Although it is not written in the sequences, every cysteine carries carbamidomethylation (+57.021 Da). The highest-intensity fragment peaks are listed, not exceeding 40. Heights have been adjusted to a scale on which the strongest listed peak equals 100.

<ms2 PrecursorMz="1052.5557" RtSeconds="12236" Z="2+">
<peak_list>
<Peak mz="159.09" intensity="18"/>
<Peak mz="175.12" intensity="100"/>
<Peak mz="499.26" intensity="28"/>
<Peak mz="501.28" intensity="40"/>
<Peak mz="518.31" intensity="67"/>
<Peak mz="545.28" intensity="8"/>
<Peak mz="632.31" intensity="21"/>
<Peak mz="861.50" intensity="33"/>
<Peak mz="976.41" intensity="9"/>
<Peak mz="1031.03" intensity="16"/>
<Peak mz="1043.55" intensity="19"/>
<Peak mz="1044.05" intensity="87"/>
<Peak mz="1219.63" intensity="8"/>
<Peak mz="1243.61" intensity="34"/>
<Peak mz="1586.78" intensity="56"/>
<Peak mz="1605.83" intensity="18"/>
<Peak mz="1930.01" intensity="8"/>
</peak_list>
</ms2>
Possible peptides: {"VRNEMGLTNVEIMVPFVR": "60%"}
Annotation: 175.12 = y1, 1044.05 = parent-NH3^2+, 518.31 = y4, 1586.78 = b14, 501.28 = y4-NH3, 1243.61 = b11, 861.50 = y7, 499.26 = b4, 1043.55 = parent-H2O^2+, 1605.83 = y14, 1930.01 = b17

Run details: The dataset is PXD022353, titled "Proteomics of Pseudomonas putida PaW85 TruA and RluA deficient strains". Sample source (organism): Pseudomonas putida KT2440. Sample details: strain: PaW85 (KT2440 isogenic); material: whole cells; genotype: rluA deletion; medium: M9 glucose + casamino acids; time: mid-log phase. Peptides were produced with trypsin as the protease. Run on LTQ Orbitrap XL.